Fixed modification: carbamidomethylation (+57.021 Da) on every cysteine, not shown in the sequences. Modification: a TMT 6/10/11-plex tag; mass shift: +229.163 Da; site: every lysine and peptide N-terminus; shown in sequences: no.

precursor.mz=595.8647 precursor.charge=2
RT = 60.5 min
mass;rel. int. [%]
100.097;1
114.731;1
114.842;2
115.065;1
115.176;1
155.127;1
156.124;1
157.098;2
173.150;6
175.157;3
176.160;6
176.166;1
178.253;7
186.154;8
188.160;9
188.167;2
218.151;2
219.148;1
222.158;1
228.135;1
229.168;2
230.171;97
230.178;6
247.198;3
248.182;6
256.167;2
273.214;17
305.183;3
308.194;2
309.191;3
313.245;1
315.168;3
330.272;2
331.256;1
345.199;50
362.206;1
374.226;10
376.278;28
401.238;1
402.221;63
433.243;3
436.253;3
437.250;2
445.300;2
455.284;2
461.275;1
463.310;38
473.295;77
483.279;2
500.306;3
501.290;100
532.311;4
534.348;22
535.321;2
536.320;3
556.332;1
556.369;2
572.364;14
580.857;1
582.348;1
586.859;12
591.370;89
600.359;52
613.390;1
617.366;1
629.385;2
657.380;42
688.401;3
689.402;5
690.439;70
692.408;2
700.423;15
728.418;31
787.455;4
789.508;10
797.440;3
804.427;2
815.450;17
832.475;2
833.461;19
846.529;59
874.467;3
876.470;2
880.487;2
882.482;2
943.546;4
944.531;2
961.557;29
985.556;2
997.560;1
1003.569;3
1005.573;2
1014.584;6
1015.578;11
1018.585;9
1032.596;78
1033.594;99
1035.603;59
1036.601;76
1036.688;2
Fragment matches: y1 +K = 376.278 | y2 +S = 463.310 | y3 +A = 534.348 | y4 +G = 591.370 | y5 +V = 690.439 | y6 +V = 789.508 | y7 +G = 846.529 | b1 +D = 345.199 | b2 +G = 402.221 | b3 +V = 501.290 | b4 +V = 600.359 | b5 +G = 657.380 | b6 +A = 728.418 | b7 +S = 815.450 | y2-H2O = 445.300 | b3-H2O = 483.279 | b4-H2O = 582.348 | b7-H2O = 797.440 | a2 = 374.226 | a3 = 473.295 | a4 = 572.364 | a5 = 629.385 | a6 = 700.423 | a7 = 787.455 | precursor-H2O 2+ = 586.859 | GV internal = 157.098 | VGA internal = 228.135 | GVV internal = 256.167 | VGAS internal = 315.168 | tag ion = 230.171
Candidate: DGVVGASK [99%]
Modifications: only the fixed ones | Share of listed intensity explained: 62% | Organism: Desulfitobacterium hafniense | Residues the ladder does not order: none

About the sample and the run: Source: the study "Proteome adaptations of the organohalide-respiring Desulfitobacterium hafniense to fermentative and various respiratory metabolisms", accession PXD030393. The analysed material came from Desulfitobacterium hafniense DCB-2. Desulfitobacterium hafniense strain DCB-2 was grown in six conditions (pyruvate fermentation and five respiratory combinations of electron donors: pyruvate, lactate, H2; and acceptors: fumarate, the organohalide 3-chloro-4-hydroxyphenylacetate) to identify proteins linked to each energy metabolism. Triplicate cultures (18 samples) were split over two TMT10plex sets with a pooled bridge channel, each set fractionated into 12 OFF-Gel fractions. Conditions of this sample: strain: DCB-2; material: cells; extract: OFF-Gel peptide fraction; fraction: 06. Protease used: trypsin. Tandem mass spectra were obtained on Orbitrap Fusion Lumos by means of HCD fragmentation.